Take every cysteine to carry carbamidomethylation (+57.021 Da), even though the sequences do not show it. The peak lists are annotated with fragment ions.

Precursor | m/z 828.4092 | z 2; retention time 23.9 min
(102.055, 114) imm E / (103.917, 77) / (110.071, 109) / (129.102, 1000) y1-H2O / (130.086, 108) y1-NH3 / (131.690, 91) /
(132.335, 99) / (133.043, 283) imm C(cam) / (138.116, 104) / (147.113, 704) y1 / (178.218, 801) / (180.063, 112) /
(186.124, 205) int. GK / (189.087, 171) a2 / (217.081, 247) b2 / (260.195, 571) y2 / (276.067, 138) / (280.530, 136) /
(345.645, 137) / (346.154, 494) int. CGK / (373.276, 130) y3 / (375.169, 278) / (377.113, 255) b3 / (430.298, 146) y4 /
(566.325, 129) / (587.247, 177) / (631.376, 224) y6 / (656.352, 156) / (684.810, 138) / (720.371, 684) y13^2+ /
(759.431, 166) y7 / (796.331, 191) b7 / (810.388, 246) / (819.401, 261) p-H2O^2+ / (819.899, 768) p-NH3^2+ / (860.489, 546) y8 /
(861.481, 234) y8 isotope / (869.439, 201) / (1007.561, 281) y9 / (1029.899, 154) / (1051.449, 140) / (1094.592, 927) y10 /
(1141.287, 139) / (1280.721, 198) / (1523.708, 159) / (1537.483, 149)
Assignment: SECGKSFTQNSGLIK [99%]
Mods: only the fixed ones
Monoisotopic mass: 1654.7985 Da
Error: +3.2 ppm
Bond coverage: 11 of 14
Neutral mass: 1654.804 Da
Cleavage: one end was not made by the enzyme
Order taken from the database: S1-E2, G4-K5, N10-S11

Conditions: The sample: run type: standard; material: synthetic tryptic peptide pool. Acquisition: HCD on Orbitrap Fusion ETD. Origin: chemical peptide synthesis.